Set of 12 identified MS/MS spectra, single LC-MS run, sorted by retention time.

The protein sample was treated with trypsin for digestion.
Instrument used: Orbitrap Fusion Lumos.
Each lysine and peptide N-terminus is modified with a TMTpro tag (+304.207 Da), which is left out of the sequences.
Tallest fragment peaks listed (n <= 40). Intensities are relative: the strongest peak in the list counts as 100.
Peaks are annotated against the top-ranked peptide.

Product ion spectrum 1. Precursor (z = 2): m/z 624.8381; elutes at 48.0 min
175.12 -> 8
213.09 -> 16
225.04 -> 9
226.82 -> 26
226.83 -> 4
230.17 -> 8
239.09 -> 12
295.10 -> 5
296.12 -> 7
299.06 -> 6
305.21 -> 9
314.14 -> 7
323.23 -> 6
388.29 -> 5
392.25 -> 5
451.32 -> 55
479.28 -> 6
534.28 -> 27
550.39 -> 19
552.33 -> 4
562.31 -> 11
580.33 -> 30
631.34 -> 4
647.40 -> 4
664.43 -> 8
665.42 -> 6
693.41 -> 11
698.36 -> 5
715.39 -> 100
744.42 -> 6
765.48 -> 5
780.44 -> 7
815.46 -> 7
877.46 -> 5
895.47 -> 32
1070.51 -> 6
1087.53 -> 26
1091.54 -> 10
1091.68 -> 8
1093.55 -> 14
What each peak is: 175.12 [y1] | 715.39 [y6] | 534.28 [b2] | 631.34 [b3] | 744.42 [b4] | 815.46 [b5] | 698.36 [y6-NH3] | 305.21 [intact tag]
Putative peptide: NDPLAMQR
ID confidence: 99%
Observed mass: 1247.662 Da

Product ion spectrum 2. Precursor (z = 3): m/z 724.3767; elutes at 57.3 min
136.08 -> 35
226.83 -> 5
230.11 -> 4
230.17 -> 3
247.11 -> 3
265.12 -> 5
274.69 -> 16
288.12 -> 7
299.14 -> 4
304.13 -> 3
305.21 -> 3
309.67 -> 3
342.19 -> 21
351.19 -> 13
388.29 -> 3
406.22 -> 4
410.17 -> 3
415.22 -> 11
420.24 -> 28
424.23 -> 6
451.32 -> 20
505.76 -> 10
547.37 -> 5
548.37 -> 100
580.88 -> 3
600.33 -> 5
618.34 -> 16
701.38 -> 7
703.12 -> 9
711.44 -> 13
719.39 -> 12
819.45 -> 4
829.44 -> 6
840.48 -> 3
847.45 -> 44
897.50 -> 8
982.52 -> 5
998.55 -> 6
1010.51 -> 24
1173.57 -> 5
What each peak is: 451.32 [y1] | 548.37 [y2] | 274.69 [y2++] | 711.44 [y3] | 840.48 [y4] | 897.50 [y5] | 998.55 [y6] | 420.24 [b1] | 618.34 [b3] | 719.39 [b4] | 847.45 [b5] | 1010.51 [b6] | 1173.57 [b7] | 600.33 [b3-H2O] | 701.38 [b4-H2O] | 829.44 [b5-H2O] | 819.45 [a5] | 982.52 [a6] | 230.11 [internal TQ] | 247.11 [internal YT-H2O] | 265.12 [internal YT] | 288.12 [internal TGE] | 136.08 [Y immonium] | 305.21 [intact tag]
Putative peptide: DPTTQYYTGEYPK
ID confidence: 99%
Observed mass: 2170.108 Da

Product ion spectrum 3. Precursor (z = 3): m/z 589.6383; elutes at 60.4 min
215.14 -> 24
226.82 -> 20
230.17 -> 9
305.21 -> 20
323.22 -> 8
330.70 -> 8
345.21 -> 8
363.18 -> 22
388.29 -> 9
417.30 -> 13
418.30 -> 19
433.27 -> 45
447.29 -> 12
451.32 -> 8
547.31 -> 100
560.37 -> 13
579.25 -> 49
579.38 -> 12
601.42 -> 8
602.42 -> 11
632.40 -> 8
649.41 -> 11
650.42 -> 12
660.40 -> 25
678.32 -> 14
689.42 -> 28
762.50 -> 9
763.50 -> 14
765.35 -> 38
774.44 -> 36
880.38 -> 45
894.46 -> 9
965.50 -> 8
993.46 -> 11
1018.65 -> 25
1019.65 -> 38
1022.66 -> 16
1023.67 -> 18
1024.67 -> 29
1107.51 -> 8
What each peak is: 363.18 [y3] | 579.25 [y5] | 678.32 [y6] | 765.35 [y7] | 880.38 [y8] | 993.46 [y9] | 1107.51 [y10] | 433.27 [b1] | 547.31 [b2] | 660.40 [b3] | 774.44 [b4] | 632.40 [a3] | 305.21 [intact tag]
Putative peptide: QNLNIDSVSEMRG
ID confidence: 99%
Observed mass: 1765.893 Da

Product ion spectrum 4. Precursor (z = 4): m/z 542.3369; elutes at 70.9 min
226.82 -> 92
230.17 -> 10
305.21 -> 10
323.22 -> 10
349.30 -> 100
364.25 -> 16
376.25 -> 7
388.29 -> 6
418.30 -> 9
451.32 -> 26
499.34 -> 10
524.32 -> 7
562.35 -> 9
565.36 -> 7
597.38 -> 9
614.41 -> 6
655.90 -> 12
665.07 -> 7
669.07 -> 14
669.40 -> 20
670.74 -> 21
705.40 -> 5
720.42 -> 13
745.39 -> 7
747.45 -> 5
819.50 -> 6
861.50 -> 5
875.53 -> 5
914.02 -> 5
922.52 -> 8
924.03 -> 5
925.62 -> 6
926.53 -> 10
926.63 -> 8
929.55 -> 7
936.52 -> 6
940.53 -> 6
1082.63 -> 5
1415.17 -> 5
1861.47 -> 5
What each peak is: 614.41 [y5] | 364.25 [y6++] | 1082.63 [y9] | 418.30 [b1] | 565.36 [b2] | 499.34 [b3++] | 655.90 [b6++] | 720.42 [b7++] | 597.38 [y5-NH3] | 305.21 [intact tag]
Putative peptide: LFKSPEEIAVLRR
ID confidence: 99%
Observed mass: 2165.318 Da

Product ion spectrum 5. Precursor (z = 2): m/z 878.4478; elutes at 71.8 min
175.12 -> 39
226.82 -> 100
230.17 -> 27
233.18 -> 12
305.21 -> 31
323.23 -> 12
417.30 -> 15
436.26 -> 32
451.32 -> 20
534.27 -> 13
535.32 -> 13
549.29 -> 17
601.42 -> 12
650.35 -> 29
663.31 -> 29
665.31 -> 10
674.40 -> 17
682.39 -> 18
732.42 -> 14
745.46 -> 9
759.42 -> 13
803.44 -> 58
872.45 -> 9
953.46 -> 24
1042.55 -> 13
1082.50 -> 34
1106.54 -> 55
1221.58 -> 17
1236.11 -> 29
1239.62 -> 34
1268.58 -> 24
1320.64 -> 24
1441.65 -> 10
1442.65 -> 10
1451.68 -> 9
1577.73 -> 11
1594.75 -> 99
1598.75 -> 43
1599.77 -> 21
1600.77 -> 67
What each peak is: 175.12 [y1] | 674.40 [y5] | 803.44 [y6] | 1106.54 [y9] | 1221.58 [y10] | 1320.64 [y11] | 436.26 [b1] | 535.32 [b2] | 650.35 [b3] | 953.46 [b6] | 1082.50 [b7] | 1268.58 [b8] | 305.21 [intact tag]
Putative peptide: MVDTSDEWIVTR
ID confidence: 99%
Observed mass: 1754.881 Da

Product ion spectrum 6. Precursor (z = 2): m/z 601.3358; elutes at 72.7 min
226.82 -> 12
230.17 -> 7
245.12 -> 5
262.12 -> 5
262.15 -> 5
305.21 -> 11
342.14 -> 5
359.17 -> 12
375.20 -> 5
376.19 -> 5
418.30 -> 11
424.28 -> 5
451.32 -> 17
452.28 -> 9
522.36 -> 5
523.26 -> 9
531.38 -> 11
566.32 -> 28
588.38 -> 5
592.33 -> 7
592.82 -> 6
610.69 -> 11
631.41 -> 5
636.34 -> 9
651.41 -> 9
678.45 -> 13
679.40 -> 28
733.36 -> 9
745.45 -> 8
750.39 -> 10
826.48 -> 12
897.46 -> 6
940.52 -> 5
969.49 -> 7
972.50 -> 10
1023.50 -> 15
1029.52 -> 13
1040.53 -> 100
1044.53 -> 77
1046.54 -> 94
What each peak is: 262.15 [y2] | 376.19 [y3] | 523.26 [y4] | 636.34 [y5] | 750.39 [y6] | 452.28 [b1] | 566.32 [b2] | 679.40 [b3] | 826.48 [b4] | 940.52 [b5] | 245.12 [y2-NH3] | 359.17 [y3-NH3] | 733.36 [y6-NH3] | 424.28 [a1] | 651.41 [a3] | 592.33 [prec-H2O++] | 592.82 [prec-NH3++] | 375.20 [internal NLF] | 305.21 [intact tag]
Putative peptide: FNLFNSR
ID confidence: 99%
Observed mass: 1200.657 Da

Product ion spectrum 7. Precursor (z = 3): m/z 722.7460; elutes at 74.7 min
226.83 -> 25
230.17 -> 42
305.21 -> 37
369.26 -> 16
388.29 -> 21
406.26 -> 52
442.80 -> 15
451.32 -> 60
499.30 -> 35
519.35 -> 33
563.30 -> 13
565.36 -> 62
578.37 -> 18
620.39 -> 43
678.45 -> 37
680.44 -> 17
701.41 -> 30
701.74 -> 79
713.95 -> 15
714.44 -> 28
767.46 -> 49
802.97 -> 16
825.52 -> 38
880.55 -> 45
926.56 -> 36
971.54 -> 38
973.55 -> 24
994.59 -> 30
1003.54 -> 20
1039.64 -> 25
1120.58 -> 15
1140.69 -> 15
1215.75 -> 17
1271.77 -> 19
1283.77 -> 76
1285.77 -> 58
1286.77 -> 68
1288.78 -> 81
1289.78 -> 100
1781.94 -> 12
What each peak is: 563.30 [y5] | 369.26 [b1++] | 442.80 [b2++] | 578.37 [b5++] | 499.30 [y5-CH4SO] | 701.41 [prec-CH4SO+++] | 305.21 [intact tag]
Putative peptide: KFVTAYLGDAGM[Oxidation]LR
ID confidence: 90%
Observed mass: 2165.216 Da
Likely also present: TLTFLNK/2 at m/z 722.95, with 451.32 [y1] | 519.35 [b2] | 565.36 [y2] | 620.39 [b3] | 678.45 [y3] | 767.46 [b4] | 825.52 [y4] | 880.55 [b5] | 926.56 [y5] | 994.59 [b6] | 1039.64 [y6]

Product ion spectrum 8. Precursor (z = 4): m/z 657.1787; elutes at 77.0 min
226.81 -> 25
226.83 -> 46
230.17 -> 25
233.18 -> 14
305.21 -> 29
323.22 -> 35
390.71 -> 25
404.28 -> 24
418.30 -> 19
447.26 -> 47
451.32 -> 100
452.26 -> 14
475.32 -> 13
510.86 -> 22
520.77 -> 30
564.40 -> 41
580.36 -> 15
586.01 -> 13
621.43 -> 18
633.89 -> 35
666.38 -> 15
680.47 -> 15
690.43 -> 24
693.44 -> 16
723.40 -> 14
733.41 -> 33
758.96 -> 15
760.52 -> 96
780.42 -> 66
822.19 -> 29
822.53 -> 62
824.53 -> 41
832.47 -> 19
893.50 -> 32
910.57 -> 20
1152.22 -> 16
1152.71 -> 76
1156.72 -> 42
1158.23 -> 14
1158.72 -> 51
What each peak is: 451.32 [y1] | 680.47 [y6++] | 633.89 [b6++] | 690.43 [b7++] | 758.96 [b8++] | 305.21 [intact tag]
Putative peptide: KGPFIDLHLLKK
ID confidence: 90%
Observed mass: 2624.686 Da

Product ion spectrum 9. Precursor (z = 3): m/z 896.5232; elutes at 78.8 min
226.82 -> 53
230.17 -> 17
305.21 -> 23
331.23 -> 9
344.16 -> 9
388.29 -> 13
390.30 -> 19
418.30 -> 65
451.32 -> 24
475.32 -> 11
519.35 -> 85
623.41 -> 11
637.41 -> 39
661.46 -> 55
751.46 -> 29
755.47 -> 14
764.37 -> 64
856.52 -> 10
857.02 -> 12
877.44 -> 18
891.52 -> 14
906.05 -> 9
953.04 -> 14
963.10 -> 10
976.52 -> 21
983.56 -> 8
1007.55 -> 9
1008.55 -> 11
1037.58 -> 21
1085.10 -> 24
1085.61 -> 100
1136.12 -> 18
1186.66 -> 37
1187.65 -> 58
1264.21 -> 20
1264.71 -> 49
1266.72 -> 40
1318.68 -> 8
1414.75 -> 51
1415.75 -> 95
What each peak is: 764.37 [y7] | 877.44 [y8] | 976.52 [y9] | 1186.66 [y11] | 1414.75 [y13] | 1085.10 [y18++] | 418.30 [b1] | 519.35 [b2] | 637.41 [b7++] | 751.46 [b9++] | 856.52 [b11++] | 906.05 [b12++] | 390.30 [a1] | 755.47 [internal PPAGK] | 305.21 [intact tag] | 857.02 [b11++ M+1]
Putative peptide: LTPPAGKPMPIVIPSYNGAR
ID confidence: 90%
Observed mass: 2686.548 Da

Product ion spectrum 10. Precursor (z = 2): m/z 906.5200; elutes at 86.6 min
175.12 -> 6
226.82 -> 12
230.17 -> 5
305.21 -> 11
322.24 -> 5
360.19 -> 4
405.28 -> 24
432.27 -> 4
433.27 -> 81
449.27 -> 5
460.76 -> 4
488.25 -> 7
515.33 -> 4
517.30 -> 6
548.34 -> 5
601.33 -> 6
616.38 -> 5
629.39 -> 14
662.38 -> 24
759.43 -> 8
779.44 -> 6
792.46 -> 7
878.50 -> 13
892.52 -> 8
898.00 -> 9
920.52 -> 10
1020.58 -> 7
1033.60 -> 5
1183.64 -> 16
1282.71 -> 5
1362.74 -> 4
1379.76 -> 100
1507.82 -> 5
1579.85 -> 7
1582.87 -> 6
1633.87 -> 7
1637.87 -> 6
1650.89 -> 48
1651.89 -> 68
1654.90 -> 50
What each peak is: 175.12 [y1] | 515.33 [y4] | 616.38 [y5] | 779.44 [y6] | 892.52 [y7] | 1020.58 [y8] | 1183.64 [y9] | 1282.71 [y10] | 1379.76 [y11] | 433.27 [b1] | 629.39 [b3] | 792.46 [b4] | 920.52 [b5] | 1033.60 [b6] | 1362.74 [y11-NH3] | 405.28 [a1] | 898.00 [prec-NH3++] | 360.19 [internal PVY] | 488.25 [internal PVYQ] | 601.33 [internal PVYQL] | 305.21 [intact tag]
Putative peptide: QPVYQLYTLLNR
ID confidence: 99%
Observed mass: 1811.025 Da

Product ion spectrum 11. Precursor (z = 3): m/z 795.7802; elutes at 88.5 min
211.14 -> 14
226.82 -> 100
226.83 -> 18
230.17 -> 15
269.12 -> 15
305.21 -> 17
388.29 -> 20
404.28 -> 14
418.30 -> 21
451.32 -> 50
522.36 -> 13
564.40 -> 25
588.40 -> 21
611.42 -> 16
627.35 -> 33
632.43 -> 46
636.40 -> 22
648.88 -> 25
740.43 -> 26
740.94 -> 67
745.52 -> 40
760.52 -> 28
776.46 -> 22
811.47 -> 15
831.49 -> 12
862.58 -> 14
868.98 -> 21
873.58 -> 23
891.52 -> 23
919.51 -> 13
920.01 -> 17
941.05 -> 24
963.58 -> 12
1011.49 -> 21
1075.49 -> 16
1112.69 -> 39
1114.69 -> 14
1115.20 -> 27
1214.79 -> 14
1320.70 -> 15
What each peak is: 627.35 [y6] | 1075.49 [y9] | 418.30 [b1] | 632.43 [b3] | 745.52 [b4] | 873.58 [b5] | 1320.70 [y12-CH4SO] | 305.21 [intact tag]
Putative peptide: ITLLQQPLVWM[Oxidation]DGPANLR
ID confidence: 90%
Observed mass: 2384.319 Da

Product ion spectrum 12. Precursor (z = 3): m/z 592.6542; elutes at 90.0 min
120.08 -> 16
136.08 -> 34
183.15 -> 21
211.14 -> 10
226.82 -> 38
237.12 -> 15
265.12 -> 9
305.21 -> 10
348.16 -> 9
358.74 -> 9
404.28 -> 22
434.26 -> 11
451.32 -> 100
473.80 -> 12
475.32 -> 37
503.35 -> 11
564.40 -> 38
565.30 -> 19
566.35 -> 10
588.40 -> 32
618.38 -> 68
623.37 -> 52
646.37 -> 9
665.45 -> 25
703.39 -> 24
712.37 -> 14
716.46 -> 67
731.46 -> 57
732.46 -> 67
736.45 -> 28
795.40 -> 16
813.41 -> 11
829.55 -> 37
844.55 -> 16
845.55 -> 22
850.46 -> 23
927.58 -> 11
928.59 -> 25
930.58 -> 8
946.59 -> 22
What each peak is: 646.37 [y5] | 703.39 [y6] | 850.46 [y7] | 434.26 [b1] | 565.30 [b2] | 712.37 [b3] | 813.41 [b4] | 795.40 [b4-H2O] | 120.08 [F immonium] | 305.21 [intact tag]
Putative peptide: EMFTLFGPQFVR
ID confidence: 90%
Observed mass: 1774.941 Da
Likely also present: VVDLLTYTIK/3 at m/z 591.71, with 451.32 [y1] | 503.35 [b2] | 564.40 [y2] | 618.38 [b3] | 665.45 [y3] | 731.46 [b4] | 844.55 [b5]